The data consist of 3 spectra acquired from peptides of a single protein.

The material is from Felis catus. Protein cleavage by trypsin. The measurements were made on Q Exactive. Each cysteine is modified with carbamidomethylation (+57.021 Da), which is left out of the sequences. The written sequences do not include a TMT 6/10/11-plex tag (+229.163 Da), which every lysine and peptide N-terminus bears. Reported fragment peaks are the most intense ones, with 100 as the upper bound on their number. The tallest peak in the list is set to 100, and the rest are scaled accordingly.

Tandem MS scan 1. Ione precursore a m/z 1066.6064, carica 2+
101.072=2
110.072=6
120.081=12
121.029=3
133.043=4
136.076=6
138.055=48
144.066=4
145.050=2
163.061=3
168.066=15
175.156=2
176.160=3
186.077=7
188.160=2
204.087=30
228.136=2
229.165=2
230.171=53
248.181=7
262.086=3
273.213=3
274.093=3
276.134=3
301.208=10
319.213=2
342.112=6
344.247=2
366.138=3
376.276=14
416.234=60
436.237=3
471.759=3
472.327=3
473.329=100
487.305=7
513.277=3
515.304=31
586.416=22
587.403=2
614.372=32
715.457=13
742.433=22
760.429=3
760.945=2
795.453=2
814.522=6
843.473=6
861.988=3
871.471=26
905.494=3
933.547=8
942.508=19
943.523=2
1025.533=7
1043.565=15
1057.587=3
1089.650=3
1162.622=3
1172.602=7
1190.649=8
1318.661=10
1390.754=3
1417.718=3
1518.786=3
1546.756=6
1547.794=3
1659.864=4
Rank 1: ADVVQEATFQVELPK
Est. probability: 99%
Fragment assignments: 473.329: y2 | 416.234: b2 | 230.171: whole tag | 614.372: b4 | 515.304: b3 | 871.471: b6 | 586.416: y3 | 742.433: b5 | 942.508: b7 | 1043.565: b8 | 376.276: y1 | 715.457: y4 | 120.081: immonium F | 301.208: b1 | 487.305: a3 | 1025.533: b8-18 | 1172.602: b9-18 | 814.522: y5 | 843.473: a6 | 1659.864: b13 | 1057.587: precursor-18(2+) | 1089.650: y7 | 276.134: internal FQ | 273.213: a1 | 101.072: immonium Q | 228.136: internal VQ

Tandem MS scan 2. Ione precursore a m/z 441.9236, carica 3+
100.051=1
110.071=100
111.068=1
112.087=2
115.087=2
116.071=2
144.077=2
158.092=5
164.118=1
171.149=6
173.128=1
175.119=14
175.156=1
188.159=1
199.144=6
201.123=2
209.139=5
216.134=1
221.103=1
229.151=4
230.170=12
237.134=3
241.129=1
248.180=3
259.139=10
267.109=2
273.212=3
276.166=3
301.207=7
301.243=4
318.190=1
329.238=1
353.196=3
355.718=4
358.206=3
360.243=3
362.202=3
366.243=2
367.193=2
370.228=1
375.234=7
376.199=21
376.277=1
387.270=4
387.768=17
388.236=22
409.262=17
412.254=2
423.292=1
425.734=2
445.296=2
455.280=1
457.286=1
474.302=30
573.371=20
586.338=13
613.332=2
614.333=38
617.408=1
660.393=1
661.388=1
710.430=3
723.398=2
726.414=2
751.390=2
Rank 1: ASPEHVVVTR
Est. probability: 99%
Fragment assignments: 110.071: immonium H | 614.333: b4 | 474.302: y4 | 388.236: b2 | 376.199: b5(2+) | 573.371: y5 | 175.119: y1 | 586.338: a4 | 230.170: whole tag | 259.139: y2-17 | 375.234: y3 | 301.207: b1 | 199.144: internal VV | 171.149: internal VV-28 | 209.139: internal HV-28 | 158.092: y1-17 | 355.718: y6(2+) | 276.166: y2 | 360.243: a2 | 273.212: a1 | 237.134: internal HV | 710.430: y6 | 358.206: y3-17 | 425.734: b6(2+) | 201.123: internal VT | 367.193: b5-18(2+) | 112.087: immonium R-17 | 267.109: internal EH | 751.390: b5 | 723.398: a5 | 370.228: b2-18 | 173.128: internal VT-28

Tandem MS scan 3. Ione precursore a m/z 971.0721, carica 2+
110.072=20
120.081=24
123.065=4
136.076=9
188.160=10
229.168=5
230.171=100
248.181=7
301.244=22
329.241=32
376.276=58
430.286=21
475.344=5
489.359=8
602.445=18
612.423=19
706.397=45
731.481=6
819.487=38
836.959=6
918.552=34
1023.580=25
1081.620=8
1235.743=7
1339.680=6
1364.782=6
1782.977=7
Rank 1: VTFELVYEELLK
Est. probability: 99%
Fragment assignments: 230.171: whole tag | 376.276: y1 | 706.397: b4 | 819.487: b5 | 918.552: b6 | 329.241: b1 | 1023.580: y6 | 120.081: immonium F | 301.244: a1 | 430.286: b2 | 602.445: y3 | 136.076: immonium Y | 489.359: y2 | 1081.620: b7 | 1235.743: y8 | 731.481: y4 | 1364.782: y9 | 1339.680: b9

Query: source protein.
Inter-alpha-trypsin inhibitor heavy chain 4 (ITIH4, A0ABI7XZM6).

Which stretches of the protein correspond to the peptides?
ADVVQEATFQVELPK (116-130), VTFELVYEELLK (195-206), ASPEHVVVTR (854-863).

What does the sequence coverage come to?
Coverage by residue: 37 of 988 (4%).